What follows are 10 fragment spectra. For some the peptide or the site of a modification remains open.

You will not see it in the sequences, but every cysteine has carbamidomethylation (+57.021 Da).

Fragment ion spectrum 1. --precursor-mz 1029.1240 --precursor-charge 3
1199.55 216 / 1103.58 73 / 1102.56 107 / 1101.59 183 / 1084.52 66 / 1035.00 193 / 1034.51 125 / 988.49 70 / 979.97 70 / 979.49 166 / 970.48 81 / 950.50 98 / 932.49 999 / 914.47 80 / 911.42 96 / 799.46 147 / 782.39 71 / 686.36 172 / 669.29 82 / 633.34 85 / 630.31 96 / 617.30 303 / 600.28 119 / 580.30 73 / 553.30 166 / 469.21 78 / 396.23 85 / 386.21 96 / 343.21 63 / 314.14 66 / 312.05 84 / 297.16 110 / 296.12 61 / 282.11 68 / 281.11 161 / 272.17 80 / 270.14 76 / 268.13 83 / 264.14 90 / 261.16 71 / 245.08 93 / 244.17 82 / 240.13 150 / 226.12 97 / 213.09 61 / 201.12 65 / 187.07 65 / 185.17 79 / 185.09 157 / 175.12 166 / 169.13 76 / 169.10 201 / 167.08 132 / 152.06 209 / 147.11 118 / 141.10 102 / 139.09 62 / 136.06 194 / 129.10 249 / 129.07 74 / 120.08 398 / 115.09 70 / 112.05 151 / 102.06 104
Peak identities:
- 102.06: imm(E)
- 129.07: b2
- 129.10: y1-H2O
- 147.11: y1
- 580.30: y6
- 911.42: y17-NH3^2+
- 988.49: y10-H2O
- 1034.51: y20-H3PO4^2+
Leading candidate: AGEDEDTTVPDDASIRSHT(ph)PLTDSTASSK with an M+2 precursor 35% or AGEDEDTTVPDDASIRSHTPLT(ph)DSTASSK with an M+2 precursor 15% or none of these 50%

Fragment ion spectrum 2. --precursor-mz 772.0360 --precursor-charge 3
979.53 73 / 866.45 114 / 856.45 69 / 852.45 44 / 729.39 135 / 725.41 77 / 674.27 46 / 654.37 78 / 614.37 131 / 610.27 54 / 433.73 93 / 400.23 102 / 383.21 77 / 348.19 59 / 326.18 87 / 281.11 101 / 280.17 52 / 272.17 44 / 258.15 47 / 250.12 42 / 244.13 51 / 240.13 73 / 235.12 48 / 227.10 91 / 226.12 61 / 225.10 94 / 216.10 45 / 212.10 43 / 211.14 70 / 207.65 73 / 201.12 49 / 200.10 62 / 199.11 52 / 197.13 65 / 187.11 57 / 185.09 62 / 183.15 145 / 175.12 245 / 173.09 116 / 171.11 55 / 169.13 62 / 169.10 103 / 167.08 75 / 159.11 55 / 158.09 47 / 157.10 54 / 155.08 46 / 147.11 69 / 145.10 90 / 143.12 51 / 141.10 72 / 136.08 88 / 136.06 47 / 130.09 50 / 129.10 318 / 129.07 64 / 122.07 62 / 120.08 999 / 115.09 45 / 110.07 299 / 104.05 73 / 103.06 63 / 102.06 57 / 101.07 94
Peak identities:
- 101.07: a2
- 110.07: imm(H)
- 129.07: b2
- 158.09: y1-NH3
- 175.12: y1
- 216.10: b3
- 400.23: y3
- 433.73: y7^2+
- 614.37: y5
- 729.39: y6
- 852.45: y15^2+
- 866.45: y7
- 979.53: y8
Leading candidate: AGSNS(ph)ISSHAQTILHDTLPQR with an M+1 precursor 55% or AGS(ph)NSISSHAQTILHDTLPQR with an M+1 precursor 15% or AGSNSISSHAQT(ph)ILHDTLPQR with an M+1 precursor 5% or AGSN(deam)S(ph)ISSHAQTILHDTLPQR 5% or none of these 20%

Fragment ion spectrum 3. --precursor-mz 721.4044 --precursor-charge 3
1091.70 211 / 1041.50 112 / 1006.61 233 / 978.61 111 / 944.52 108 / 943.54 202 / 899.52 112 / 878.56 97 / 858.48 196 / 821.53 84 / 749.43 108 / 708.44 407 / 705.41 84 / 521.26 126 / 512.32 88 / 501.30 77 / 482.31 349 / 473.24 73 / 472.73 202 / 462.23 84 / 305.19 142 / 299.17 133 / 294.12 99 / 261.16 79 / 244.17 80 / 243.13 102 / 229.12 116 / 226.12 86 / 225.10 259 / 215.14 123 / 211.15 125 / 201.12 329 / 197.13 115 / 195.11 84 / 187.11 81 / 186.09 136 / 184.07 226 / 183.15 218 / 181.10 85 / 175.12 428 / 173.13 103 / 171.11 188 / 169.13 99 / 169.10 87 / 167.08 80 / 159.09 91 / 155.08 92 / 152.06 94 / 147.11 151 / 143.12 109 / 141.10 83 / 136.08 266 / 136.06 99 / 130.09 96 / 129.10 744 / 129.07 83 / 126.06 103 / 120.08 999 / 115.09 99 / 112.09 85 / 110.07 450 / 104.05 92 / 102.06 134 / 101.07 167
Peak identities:
- 101.07: imm(Q)
- 102.06: imm(E)
- 112.09: imm(R-NH3)
- 175.12: y1
- 299.17: LGQ internal
- 305.19: b5^2+
- 472.73: y8^2+
- 482.31: y4
- 512.32: b4
- 521.26: y9^2+
- 708.44: b6
- 749.43: y7-H3PO4
- 821.53: b7
- 878.56: b8
- 943.54: y9-H3PO4
- 978.61: a9
- 1006.61: b9
- 1041.50: y9
Leading candidate: RIELPVLGQLPPPTS(ph)PPLR with an M+2 precursor 85% or RIELPVLGQLPPPT(ph)SPPLR with an M+2 precursor 15%
PTMs: phosphorylation on S15
Theoretical neutral mass: 2159.1868 Da
Species: Neurospora crassa

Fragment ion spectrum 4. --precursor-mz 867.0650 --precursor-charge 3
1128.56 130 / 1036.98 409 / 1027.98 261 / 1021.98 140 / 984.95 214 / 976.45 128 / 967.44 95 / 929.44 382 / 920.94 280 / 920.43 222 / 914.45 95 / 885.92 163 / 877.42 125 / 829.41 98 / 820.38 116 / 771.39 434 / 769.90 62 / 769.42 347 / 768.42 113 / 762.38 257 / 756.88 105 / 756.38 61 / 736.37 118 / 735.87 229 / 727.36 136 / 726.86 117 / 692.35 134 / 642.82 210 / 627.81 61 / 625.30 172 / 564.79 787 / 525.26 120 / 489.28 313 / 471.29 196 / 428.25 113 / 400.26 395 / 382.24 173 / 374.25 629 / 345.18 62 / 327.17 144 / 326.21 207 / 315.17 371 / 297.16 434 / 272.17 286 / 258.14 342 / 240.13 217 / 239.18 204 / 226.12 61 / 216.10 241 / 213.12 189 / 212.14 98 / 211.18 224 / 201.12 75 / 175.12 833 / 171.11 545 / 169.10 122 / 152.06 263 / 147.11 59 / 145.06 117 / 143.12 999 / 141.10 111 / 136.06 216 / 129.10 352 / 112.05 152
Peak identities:
- 141.10: PA-CO internal
- 143.12: a2
- 145.06: SG internal
- 169.10: PA internal
- 171.11: b2
- 175.12: y1
- 201.12: LS internal
- 216.10: SQ internal
- 240.13: b3-H2O
- 258.14: b3
- 297.16: b4-H2O
- 315.17: b4
- 345.18: SGLS internal
- 374.25: y3
- 400.26: a5
- 428.25: b5
- 489.28: y4
- 564.79: y10^2+
- 642.82: y12-H3PO4^2+
- 692.35: y13-H3PO4^2+
- 735.87: y14-H3PO4^2+
- 771.39: y15-H3PO4^2+
- 820.38: y15^2+
- 885.92: y17-H3PO4^2+
- 929.44: y18-H3PO4^2+
- 1036.98: y20-H3PO4^2+
- 1128.56: y10
Leading candidate: GLSGLSQSNDASVSS(ph)PAAERDDAKR with an M+1 precursor 80% or GLSGLSQSNDASVS(ph)SPAAERDDAKR with an M+1 precursor 20%
Species: Neurospora crassa

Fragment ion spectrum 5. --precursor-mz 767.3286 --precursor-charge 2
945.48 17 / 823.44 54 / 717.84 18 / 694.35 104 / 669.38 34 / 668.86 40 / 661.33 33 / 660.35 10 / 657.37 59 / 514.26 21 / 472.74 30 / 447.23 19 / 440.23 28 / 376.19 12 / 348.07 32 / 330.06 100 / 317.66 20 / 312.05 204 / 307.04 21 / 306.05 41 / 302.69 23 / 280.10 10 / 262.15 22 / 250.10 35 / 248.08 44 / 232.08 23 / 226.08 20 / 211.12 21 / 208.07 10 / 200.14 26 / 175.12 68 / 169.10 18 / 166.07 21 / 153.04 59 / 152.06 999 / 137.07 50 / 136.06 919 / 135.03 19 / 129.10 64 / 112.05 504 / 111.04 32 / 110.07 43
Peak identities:
- 175.12: y1
- 200.14: b2
- 262.15: y2
- 376.19: y3
- 447.23: y4
- 514.26: b6-H3PO4
- 657.37: y6
- 717.84: prec-H3PO4^2+
- 823.44: y8-H3PO4
Leading candidate: KATSGS(ph)PS(ph)PLANSR with an M+1 precursor 45% or KATS(ph)GSPS(ph)PLANSR with an M+1 precursor 20% or KAT(ph)SGSPS(ph)PLANSR with an M+1 precursor 15% or none of these 20%
Species: Neurospora crassa

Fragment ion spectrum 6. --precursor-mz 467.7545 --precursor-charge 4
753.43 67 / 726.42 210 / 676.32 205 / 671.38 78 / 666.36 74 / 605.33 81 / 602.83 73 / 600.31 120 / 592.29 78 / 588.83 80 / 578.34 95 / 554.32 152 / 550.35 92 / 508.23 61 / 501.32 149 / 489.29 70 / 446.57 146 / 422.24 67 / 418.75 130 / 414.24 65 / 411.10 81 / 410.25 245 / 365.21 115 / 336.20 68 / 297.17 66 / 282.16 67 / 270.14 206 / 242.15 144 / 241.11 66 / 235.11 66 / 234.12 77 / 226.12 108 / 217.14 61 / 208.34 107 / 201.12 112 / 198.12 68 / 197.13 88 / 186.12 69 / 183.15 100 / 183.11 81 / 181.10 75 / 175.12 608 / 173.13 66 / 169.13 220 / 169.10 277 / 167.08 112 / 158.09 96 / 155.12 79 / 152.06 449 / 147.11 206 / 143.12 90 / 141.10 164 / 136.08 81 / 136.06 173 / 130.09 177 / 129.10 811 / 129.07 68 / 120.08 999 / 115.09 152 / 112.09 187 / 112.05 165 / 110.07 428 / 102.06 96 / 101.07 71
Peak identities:
- 101.07: imm(Q)
- 112.09: imm(R-NH3)
- 158.09: y1-NH3
- 175.12: y1
- 297.17: b3-H3PO4
- 410.25: b4-H3PO4
- 414.24: y7^2+
- 501.32: y4
- 508.23: b4
- 578.34: b6-H3PO4
- 671.38: y13-H2O^2+
- 676.32: b6
- 726.42: y6
Leading candidate: RAS(ph)LPAPVPATPQPTKR with an M+1 precursor 90%
PTMs: phosphorylation on S3
Theoretical neutral mass: 1865.9877 Da
Species: Neurospora crassa

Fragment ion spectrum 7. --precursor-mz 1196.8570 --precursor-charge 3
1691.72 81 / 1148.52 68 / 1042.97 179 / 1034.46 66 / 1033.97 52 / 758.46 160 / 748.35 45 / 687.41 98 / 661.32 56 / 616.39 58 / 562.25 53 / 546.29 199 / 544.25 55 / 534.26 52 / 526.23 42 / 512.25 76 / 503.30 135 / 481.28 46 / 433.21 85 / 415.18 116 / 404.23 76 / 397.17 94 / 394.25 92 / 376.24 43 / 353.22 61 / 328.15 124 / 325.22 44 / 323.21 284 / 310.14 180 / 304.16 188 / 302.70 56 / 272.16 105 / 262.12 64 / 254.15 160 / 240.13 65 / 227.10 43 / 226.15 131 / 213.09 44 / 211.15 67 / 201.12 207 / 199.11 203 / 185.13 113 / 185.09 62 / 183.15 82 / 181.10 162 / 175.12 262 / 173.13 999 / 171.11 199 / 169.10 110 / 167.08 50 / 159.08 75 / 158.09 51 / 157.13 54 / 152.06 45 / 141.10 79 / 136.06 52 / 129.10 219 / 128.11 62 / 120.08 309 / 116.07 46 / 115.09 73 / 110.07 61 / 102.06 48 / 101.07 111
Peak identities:
- 102.06: imm(E)
- 120.08: imm(F)
- 158.09: y1-NH3
- 173.13: a2
- 175.12: y1
- 201.12: b2
- 304.16: y2
- 310.14: PTE-H2O internal
- 323.21: PPK internal
- 328.15: PTE internal
- 394.25: PPKA internal
- 415.18: PTES internal
- 433.21: y3
- 546.29: y4
- 562.25: PTESF internal
- 661.32: y5
- 748.35: y6
- 1042.97: y19-H3PO4^2+
- 1148.52: y10-H3PO4
Leading candidate: TVPTESFFNFFSPPKAPTDDDES(ph)TTSDIEER with an M+2 precursor 45% or TVPTESFFNFFSPPKAPTDDDEST(ph)TSDIEER with an M+2 precursor 25% or TVPTESFFNFFSPPKAPTDDDESTT(ph)SDIEER with an M+2 precursor 10% or none of these 20%
Species: Neurospora crassa

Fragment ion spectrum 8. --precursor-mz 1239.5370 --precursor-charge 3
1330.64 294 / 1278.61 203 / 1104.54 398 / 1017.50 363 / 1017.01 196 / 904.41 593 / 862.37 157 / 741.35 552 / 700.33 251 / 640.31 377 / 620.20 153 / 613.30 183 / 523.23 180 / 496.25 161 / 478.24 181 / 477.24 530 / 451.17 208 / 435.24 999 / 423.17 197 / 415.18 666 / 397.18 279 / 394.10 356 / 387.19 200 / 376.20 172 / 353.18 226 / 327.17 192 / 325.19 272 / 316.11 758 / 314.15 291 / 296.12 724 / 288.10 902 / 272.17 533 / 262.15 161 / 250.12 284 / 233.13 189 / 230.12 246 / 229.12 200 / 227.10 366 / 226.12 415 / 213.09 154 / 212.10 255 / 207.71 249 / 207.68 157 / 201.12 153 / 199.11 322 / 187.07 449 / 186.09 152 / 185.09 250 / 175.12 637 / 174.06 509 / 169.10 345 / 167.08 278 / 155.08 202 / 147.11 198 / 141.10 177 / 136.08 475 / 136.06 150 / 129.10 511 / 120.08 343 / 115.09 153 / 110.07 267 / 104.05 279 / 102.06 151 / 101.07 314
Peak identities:
- 101.07: imm(Q)
- 102.06: imm(E)
- 104.05: imm(M)
- 120.08: imm(F)
- 136.08: imm(Y)
- 175.12: y1
- 186.09: b2
- 230.12: y4-H2O^2+
- 262.15: y2
- 314.15: b3
- 327.17: QTP internal
- 376.20: y3
- 394.10: PES(ph) internal
- 397.18: b4-H2O
- 477.24: y4
- 620.20: PES(ph)PE internal
- 640.31: y5
- 700.33: y12-H3PO4^2+
- 741.35: y6
- 862.37: y14^2+
- 904.41: y7
- 1017.50: y8
- 1104.54: y9
- 1330.64: y11
Leading candidate: NAQTPNGQVFGNSMMINGMPES(ph)PESLYTYTNSR with an M+1 precursor 60% or NAQTPN(deam)GQVFGNSMMINGMPES(ph)PESLYTYTNSR 10% or NAQTPNGQVFGNSMMIN(deam)GMPES(ph)PESLYTYTNSR 10% or NAQT(ph)PNGQVFGNSMMINGMPESPESLYTYTNSR with an M+1 precursor 5% or none of these 15%
Species: Neurospora crassa

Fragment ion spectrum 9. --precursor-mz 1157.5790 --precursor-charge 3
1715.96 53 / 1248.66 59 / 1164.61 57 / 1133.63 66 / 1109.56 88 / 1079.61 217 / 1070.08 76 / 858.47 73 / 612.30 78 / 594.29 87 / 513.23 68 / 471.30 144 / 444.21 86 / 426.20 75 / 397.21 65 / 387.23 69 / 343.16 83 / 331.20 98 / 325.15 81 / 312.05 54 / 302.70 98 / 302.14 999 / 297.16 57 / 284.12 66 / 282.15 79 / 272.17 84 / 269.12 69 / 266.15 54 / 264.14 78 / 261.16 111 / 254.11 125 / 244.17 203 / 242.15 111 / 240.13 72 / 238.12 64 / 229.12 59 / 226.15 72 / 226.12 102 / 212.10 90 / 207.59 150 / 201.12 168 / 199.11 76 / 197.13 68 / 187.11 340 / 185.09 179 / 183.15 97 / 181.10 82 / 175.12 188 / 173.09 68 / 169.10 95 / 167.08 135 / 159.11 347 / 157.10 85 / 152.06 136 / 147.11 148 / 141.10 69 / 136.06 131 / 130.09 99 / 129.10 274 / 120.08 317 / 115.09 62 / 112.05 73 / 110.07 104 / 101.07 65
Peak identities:
- 120.08: imm(F)
- 129.10: y1-H2O
- 130.09: y1-NH3
- 147.11: y1
- 157.10: y3-H2O^2+
- 159.11: a2
- 167.08: PS-H2O internal
- 169.10: b2-H2O
- 173.09: AT internal
- 185.09: PS internal
- 187.11: b2
- 201.12: VT internal
- 226.15: y2-H2O
- 229.12: DL internal
- 244.17: y2
- 284.12: b3-H2O
- 302.14: b3
- 331.20: y3
- 343.16: PSSA internal
- 397.21: b4-H2O
- 444.21: PSSAT internal
- 858.47: y16^2+
- 1070.08: y21-H3PO4^2+
- 1133.63: y10
- 1248.66: y11
Leading candidate: SVDLPSSATSVTSPSVAS(ph)PGSILDFDRTGLLSPK with an M+2 precursor 65% or SVDLPSSATSVTSPS(ph)VASPGSILDFDRTGLLSPK with an M+2 precursor 15% or none of these 20%

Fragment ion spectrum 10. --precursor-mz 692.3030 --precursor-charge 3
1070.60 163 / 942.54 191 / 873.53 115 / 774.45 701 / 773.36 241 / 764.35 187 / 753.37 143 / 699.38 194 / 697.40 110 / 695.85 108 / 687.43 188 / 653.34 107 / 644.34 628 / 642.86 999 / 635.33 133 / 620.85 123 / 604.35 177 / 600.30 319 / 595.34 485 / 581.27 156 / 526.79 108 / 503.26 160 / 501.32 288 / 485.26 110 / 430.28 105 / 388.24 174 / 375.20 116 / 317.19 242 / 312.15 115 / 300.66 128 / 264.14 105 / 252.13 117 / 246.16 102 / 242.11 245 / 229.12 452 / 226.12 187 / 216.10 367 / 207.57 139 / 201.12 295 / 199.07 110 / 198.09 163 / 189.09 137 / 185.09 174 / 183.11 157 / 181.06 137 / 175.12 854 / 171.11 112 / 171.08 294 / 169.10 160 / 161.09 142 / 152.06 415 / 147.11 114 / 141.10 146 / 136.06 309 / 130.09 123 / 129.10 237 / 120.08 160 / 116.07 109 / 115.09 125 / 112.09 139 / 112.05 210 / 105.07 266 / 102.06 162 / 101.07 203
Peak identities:
- 112.09: imm(R-NH3)
- 175.12: y1
- 201.12: a2
- 229.12: b2
- 252.13: y4^2+
- 312.15: b3-H2O
- 388.24: y3
- 485.26: y4-H2O
- 503.26: y4
- 773.36: y14-H3PO4^2+
Leading candidate: LDTTPT(ph)NSSNMTLDDGRR with an M+1 precursor 15% or LDTTPTNS(ph)SNMTLDDGRR with an M+1 precursor 10% or LDTTPTNSS(ph)NMTLDDGRR with an M+1 precursor 10% or LDTTPTNSSNMT(ph)LDDGRR with an M+1 precursor 10% or none of these 55%

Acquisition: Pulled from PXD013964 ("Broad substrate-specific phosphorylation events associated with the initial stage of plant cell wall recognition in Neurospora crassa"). Material from Neurospora crassa was analysed. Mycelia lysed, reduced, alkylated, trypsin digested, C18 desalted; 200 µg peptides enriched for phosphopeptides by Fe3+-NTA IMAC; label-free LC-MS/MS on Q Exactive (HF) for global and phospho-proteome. Protein cleavage by trypsin.